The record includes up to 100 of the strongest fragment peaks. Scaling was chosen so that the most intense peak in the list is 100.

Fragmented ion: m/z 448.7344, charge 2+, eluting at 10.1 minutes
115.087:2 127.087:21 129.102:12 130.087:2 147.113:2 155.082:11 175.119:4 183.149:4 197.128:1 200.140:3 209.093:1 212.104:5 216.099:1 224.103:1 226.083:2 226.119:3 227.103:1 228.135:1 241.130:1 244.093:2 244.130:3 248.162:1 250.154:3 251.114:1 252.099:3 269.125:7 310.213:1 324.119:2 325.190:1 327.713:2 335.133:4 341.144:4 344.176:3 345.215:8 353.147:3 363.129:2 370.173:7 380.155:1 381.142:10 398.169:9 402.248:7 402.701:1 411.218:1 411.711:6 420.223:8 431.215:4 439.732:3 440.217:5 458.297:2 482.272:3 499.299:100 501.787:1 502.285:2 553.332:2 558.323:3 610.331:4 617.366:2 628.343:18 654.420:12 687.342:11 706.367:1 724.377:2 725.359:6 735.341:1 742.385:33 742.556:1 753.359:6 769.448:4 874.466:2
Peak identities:
- y1+ +R, 175.119
- y4+ +GGI, 402.248
- y5+ +P, 499.299
- y5++, 250.154
- y6+ +E, 628.343
- y7+ +N, 742.385
- y8++ +P, 420.223
- b2+ +GP, 155.082
- b3+ +N, 269.125
- b4+ +E, 398.169
- y5-NH3+, 482.272
- y6-H2O+, 610.331
- y7-H2O+, 724.377
- y7-NH3+, 725.359
- y8-H2O++, 411.218
- y8-NH3++, 411.711
- b3-H2O+, 251.114
- b3-NH3+, 252.099
- b4-H2O+, 380.155
- b4-NH3+, 381.142
- a2+, 127.087
- a3+, 241.130
- a4+, 370.173
- parent-H2O++, 439.732
- parent-NH3++, 440.217
- int EP-H2O, 209.093
- int PN, 212.104
- int NE-CO, 216.099
- int NE-H2O, 226.083
- int EP, 227.103
- int GGI, 228.135
- int NE, 244.093
- int PGGI, 325.190
- int PNE, 341.144
Match: GPNEPGGIR, probability 99%
Mods: none
Molecular formula: C37H61N13O13
Calculated monoisotopic mass: 895.4512 Da
Matched intensity: 72%
Bond coverage: 6 of 8
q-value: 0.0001
Protein match: Methyl-coenzyme M reductase subunit alpha (mcrA, Q6LWZ5)
Location: 278-286
Protein's organism: Methanococcus maripaludis
Precursor neutral mass: 895.454 Da

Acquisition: Species in the dataset: Nitratidesulfovibrio vulgaris str. Hildenborough and Methanococcus maripaludis S2. The proteins were cleaved with trypsin. Spectra were recorded on Orbitrap Exploris 480 using HCD fragmentation.